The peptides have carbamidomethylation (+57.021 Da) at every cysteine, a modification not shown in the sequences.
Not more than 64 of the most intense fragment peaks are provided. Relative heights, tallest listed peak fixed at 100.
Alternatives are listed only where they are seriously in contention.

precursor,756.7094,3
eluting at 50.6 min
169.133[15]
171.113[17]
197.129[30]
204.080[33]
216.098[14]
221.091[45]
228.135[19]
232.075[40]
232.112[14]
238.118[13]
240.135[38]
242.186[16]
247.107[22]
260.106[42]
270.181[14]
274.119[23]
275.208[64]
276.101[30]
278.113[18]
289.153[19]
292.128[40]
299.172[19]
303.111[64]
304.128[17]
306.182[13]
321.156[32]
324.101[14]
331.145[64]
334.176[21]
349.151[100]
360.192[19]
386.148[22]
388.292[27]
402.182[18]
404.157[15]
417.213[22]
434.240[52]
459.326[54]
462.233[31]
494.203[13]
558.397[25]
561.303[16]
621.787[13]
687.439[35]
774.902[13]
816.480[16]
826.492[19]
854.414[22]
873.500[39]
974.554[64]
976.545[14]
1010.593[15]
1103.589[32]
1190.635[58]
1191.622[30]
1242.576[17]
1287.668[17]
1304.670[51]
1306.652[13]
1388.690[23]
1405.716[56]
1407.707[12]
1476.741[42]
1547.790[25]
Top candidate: GAYGIVCAATNSETGEEVAIKK
Match confidence: 0.98
Not ruled out: nothing close
Modifications: only the fixed ones
Backbone bonds with an ion: 18 of 21
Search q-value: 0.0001
Interpreted peaks:
169.133[15] <?>
171.113[17] <internal GI>
197.129[30] <?>
204.080[33] <internal CA-CO>
216.098[14] <internal TN>
221.091[45] <internal YG>
228.135[19] <?>
232.075[40] <internal CA>
232.112[14] <internal VC-CO>
238.118[13] <?>
240.135[38] <?>
242.186[16] <internal IK>
247.107[22] <?>
260.106[42] <internal VC>
270.181[14] <internal GIV>
274.119[23] <b3-H2O+>
275.208[64] <y2+>
276.101[30] <?>
278.113[18] <?>
289.153[19] <?>
292.128[40] <b3+>
299.172[19] <?>
303.111[64] <internal CAA>
304.128[17] <?>
306.182[13] <?>
321.156[32] <a4+>
324.101[14] <?>
331.145[64] <b4-H2O+>
334.176[21] <internal YGI>
349.151[100] <b4+>
360.192[19] <?>
386.148[22] <?>
388.292[27] <y3+>
402.182[18] <internal VCAA>
404.157[15] <internal CAAT>
417.213[22] <?>
434.240[52] <a5+>
459.326[54] <y4+>
462.233[31] <b5+>
494.203[13] <?>
558.397[25] <y5+>
561.303[16] <b6+>
621.787[13] <?>
687.439[35] <y6+>
774.902[13] <?>
816.480[16] <y7+>
826.492[19] <?>
854.414[22] <y16++>
873.500[39] <y8+>
974.554[64] <y9+>
976.545[14] <?>
1010.593[15] <?>
1103.589[32] <y10+>
1190.635[58] <y11+>
1191.622[30] <?>
1242.576[17] <?>
1287.668[17] <?>
1304.670[51] <y12+>
1306.652[13] <?>
1388.690[23] <y13-NH3+>
1405.716[56] <y13+>
1407.707[12] <?>
1476.741[42] <y14+>
1547.790[25] <y15+>

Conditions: Organism: Arabidopsis thaliana. Sample conditions: treatment: bait: anti-FLAG immunoprecipitation; extract: anti-FLAG immunoprecipitate. The sample was digested using trypsin. MS/MS on Q Exactive, fragmentation by HCD.